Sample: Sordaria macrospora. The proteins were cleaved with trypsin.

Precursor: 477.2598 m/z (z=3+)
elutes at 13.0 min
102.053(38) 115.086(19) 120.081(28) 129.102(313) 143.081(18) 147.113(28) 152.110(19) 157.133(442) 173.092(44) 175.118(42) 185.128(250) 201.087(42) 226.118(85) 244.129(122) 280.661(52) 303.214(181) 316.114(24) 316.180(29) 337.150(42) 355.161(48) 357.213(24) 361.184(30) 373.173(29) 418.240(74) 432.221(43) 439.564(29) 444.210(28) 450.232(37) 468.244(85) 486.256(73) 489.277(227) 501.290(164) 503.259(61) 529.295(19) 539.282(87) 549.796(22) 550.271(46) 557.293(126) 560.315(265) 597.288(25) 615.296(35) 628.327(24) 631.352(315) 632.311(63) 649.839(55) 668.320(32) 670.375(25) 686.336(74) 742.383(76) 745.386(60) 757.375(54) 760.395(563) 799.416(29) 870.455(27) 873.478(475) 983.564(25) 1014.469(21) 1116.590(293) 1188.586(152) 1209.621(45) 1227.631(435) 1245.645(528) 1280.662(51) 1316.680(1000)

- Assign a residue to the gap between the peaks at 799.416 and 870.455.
  The gap equals 71.039 and corresponds to alanine (A), which has a residue mass of 71.037.

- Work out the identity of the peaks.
  1316.680 y(12), 760.395 y(7), 1245.645 y(11), 873.478 y(8), 157.133 a(2), 1227.631 y(11)-H2O, 631.352 y(6), 129.102 y(1)-H2O, 1116.590 y(10), 560.315 y(5), 185.128 b(2), 489.277 y(4), 303.214 y(2), 501.290 y(9)++, 557.293 b(5), 244.129 DK internal, 539.282 b(5)-H2O, 742.383 y(7)-H2O, 418.240 y(3), 486.256 EDKL internal, 649.839 y(12)-H2O++, 280.661 y(5)++, 355.161 EDK-H2O internal, 173.092 AE-CO internal, 201.087 AE internal, 316.180 y(6)++, 373.173 EDK internal, 799.416 b(7), 439.564 y(12)+++, 444.210 AEDK internal, 147.113 y(1), 870.455 b(8), 670.375 b(6), 983.564 y(9)-H2O, 316.114 AED internal, 357.213 DKL internal, 549.796 y(10)-H2O++, 115.086 AA-CO internal, 152.110 y(2)++, 529.295 a(5), 143.081 AA internal

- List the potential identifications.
  LAEDKLEAAADRK
Match confidence: 0.99
Close rivals: -